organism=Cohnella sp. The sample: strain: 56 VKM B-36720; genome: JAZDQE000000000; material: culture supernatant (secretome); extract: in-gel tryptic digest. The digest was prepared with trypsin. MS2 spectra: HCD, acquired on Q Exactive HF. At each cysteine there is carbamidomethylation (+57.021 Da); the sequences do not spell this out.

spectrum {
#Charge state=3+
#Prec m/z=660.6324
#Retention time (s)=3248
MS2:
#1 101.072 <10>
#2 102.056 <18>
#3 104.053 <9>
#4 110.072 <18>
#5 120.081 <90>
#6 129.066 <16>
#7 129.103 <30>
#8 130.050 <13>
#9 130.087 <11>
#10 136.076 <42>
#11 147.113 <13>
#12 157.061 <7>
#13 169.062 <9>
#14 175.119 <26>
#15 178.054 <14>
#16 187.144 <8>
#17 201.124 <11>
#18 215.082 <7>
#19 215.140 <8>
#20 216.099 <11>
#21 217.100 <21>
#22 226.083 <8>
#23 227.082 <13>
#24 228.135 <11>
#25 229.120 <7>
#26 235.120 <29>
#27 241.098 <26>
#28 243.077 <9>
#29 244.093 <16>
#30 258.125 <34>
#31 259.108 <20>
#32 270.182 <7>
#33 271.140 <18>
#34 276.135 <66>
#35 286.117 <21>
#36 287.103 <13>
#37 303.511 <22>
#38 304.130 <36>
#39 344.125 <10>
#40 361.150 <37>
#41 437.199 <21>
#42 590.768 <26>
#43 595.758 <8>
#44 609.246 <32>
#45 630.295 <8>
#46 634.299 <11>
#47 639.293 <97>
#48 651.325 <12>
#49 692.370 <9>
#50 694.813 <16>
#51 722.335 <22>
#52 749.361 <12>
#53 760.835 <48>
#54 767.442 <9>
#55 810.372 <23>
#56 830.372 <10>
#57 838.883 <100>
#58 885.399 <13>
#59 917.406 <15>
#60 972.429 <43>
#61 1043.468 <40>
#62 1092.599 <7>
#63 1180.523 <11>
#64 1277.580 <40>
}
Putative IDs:
* [+42.0106]-NFGVNEPHASYLGDMMR [fair]
Neutral mass: 1978.875 Da
Peaks accounted for: 175.119 is y1, 437.199 is y3, 609.246 is y5, 722.335 is y6, 885.399 is y7, 972.429 is y8, 1043.468 is y9, 1180.523 is y10, 590.768 is y10²⁺, 1277.580 is y11, 639.293 is y11²⁺, 760.835 is y13²⁺, 810.372 is y14²⁺, 838.883 is y15²⁺, 157.061 is b1, 304.130 is b2, 361.150 is b3, 630.295 is y11-H2O²⁺, 694.813 is y12-H2O²⁺, 830.372 is y15-NH3²⁺, 286.117 is b2-H2O, 287.103 is b2-NH3, 344.125 is b3-NH3, 129.066 is a1, 276.135 is a2, 216.099 is int(NE-CO), 226.083 is int(NE-H2O), 235.120 is int(PH), 244.093 is int(NE), 271.140 is int(GVN), 102.056 is immonium E, 104.053 is immonium M, 110.072 is immonium H, 120.081 is immonium F, 136.076 is immonium Y